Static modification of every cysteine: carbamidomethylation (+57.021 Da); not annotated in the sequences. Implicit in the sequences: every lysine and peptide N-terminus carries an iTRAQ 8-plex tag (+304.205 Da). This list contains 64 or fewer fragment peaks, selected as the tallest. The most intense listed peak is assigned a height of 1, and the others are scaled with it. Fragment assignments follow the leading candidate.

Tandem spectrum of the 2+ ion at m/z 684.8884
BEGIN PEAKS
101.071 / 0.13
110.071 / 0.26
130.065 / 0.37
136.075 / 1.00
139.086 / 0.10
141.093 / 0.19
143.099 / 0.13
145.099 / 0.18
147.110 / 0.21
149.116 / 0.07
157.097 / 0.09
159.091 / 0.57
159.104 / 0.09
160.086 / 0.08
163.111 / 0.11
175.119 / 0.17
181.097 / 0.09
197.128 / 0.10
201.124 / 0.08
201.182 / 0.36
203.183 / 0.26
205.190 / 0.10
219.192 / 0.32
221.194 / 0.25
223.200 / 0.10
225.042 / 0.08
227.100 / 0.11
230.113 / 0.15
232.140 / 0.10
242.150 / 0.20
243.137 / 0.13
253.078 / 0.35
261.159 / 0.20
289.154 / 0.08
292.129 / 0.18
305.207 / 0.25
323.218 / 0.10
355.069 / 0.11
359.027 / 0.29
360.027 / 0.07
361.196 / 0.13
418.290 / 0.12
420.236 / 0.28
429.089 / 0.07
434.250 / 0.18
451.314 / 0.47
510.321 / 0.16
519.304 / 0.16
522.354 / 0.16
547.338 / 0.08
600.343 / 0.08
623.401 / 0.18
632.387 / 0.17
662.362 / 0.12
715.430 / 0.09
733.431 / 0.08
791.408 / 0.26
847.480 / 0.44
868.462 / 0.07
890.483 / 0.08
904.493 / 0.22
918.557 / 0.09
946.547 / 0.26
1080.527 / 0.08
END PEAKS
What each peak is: 420.24 is b1 +D, 519.30 is b2 +V, 632.39 is b3 +L, 733.43 is b4 +T, 847.48 is b6 +GG, 946.55 is b7 +V, 242.15 is y2-H2O, 715.43 is b4-H2O, 101.07 is immonium Q, 136.08 is immonium Y
Candidate sequences:
1. DVLTGGVYQL (confident, 99%)
PTMs: only the fixed ones
Chemical formula: C55[13C]7H101N14[15N]O19
Backbone bonds with an ion: 6 of 9
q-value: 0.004
Source protein: Putative kinesin-like protein KIF13A isoform X3 (C7M84_011213, A0A423T1X4)
Protein positions: 936-945
Protein's organism: Penaeus vannamei
Order not shown by the fragments: Y8-L10

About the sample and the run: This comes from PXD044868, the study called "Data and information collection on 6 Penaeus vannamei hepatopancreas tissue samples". The sample under study is from Penaeus vannamei. Sample details: material: hepatopancreas; treatment: white spot syndrome virus infection; time: 12 h post infection. Protease used: trypsin. Acquired on Q Exactive HF.